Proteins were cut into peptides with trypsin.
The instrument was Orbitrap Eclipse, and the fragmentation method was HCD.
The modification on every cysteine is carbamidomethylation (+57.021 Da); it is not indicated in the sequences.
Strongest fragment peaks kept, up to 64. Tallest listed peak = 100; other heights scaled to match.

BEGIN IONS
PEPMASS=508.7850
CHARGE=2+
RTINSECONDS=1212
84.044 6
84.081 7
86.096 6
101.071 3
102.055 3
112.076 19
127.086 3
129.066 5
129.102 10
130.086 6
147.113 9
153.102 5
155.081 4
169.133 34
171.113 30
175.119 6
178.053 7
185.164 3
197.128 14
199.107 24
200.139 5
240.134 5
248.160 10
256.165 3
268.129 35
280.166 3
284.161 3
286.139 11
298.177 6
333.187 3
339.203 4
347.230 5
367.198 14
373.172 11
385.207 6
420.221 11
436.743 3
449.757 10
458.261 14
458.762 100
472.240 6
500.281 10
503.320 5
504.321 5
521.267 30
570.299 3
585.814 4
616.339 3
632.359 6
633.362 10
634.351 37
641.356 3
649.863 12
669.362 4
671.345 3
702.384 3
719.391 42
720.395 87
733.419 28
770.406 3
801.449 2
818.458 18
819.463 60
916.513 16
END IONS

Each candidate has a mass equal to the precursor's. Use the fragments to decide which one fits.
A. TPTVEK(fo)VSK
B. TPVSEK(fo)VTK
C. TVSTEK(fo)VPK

B: TPVSEK(fo)VTK.

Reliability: 90%
Interpreted peaks: 84.044 -> immonium E-H2O; 84.081 -> immonium K-NH3; 102.055 -> immonium E; 129.102 -> y1-H2O; 130.086 -> y1-NH3; 147.113 -> y1; 171.113 -> a2; 199.107 -> b2; 248.160 -> y2; 280.166 -> b3-H2O; 284.161 -> int(PVS); 298.177 -> b3; 347.230 -> y3; 367.198 -> b4-H2O; 373.172 -> int(SEK(fo)); 385.207 -> b4; 458.261 -> y8++; 472.240 -> int(VSEK(fo)); 503.320 -> y4; 632.359 -> y5; 719.391 -> y6; 818.458 -> y7